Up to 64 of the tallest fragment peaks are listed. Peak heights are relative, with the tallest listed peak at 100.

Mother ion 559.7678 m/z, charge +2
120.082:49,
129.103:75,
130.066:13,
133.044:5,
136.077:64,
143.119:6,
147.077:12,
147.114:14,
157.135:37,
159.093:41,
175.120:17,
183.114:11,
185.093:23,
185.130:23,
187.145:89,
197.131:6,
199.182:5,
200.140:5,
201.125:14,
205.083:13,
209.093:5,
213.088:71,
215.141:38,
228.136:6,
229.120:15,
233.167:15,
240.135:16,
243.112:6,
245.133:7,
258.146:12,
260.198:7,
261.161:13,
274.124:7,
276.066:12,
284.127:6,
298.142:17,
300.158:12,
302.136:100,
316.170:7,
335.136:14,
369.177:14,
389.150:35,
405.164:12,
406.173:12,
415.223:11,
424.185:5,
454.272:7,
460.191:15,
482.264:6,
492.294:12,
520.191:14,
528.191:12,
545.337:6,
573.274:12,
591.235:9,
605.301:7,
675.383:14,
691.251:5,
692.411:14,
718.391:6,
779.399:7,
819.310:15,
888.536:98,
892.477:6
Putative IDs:
1) AIDC[Carbamidomethyl]IMLPDA (confidence 99%)
Chemical formula: C47H79N11O16S2
Theoretical neutral mass: 1117.5148 Da
Precursor mass error: +5.6 ppm
Observed mass: 1117.521 Da
Stretches of unproven order: A1-I2, D9-A10
Fragment matches:
ion	m/z
imm. C(cam)	133.04
a2	157.14
b2	185.13
y2	205.08
y3-18	284.13
b3	300.16
y3	302.14
y4	415.22
b4	460.19
b5	573.27

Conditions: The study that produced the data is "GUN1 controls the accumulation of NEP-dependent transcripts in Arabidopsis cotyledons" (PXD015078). The specimen is from Arabidopsis thaliana. Soluble protein extracts from 6-day-old seedlings grown on plates with or without the plastid translation inhibitor lincomycin were analysed by DDA proteomics to find chloroplast transit peptide fragments. Wild type and gun1 mutants were compared; the runs here are wild type (Col-0) only. The sample: strain: Col-0; genotype: wild type; material: seedlings (cotyledons); treatment: lincomycin; time: 6 days after sowing; extract: soluble protein fraction. Peptides were produced with trypsin as the protease. Instrument for these spectra: Q Exactive.